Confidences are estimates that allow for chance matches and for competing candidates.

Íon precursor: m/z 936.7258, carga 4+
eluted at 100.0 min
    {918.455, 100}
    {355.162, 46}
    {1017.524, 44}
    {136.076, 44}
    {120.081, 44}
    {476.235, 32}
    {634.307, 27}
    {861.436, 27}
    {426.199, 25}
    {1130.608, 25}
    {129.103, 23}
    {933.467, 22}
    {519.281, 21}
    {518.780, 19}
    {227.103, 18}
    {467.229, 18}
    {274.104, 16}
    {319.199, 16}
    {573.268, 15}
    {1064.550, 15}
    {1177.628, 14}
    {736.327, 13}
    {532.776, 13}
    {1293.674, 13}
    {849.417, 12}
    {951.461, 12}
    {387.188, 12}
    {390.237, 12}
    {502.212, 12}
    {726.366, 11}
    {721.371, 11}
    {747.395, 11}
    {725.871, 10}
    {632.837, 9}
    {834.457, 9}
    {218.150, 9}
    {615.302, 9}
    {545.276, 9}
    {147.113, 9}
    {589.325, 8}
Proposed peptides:
1) ETIKGFQM(ox)ILSGELDSLPEQAFYLVGNIDEATAK	high, 99%
Protein's organism: Marchantia polymorpha
Observed mass: 3742.874 Da
Stretches of unproven order: E1-M8, G12-E13, L14-L17, P18-F22
Ions assigned:
mz,ion
120.08,immonium F
129.10,y1-H2O
136.08,immonium Y
147.11,y1
218.15,y2
227.10,int(PE)
274.10,int(SGE)
319.20,y3
355.16,int(PEQ)
387.19,int(LSGE)
390.24,y4
426.20,int(PEQA)
467.23,b8-H2O++
476.24,b8++
519.28,y5
532.78,b9++
573.27,int(PEQAF)
589.33,b10++
632.84,b11++
634.31,y6
725.87,b13++
726.37,b13++ M+1
747.40,y7
861.44,y8
918.46,y9
933.47,y17++
951.46,b8
1017.52,y10
1064.55,b9
1130.61,y11
1177.63,b10
1293.67,y12

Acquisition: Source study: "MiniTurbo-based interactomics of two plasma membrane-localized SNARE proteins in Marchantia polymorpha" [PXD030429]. The material is from Marchantia polymorpha. Cleavage enzyme: trypsin. Instrument: Q Exactive; fragmentation: HCD.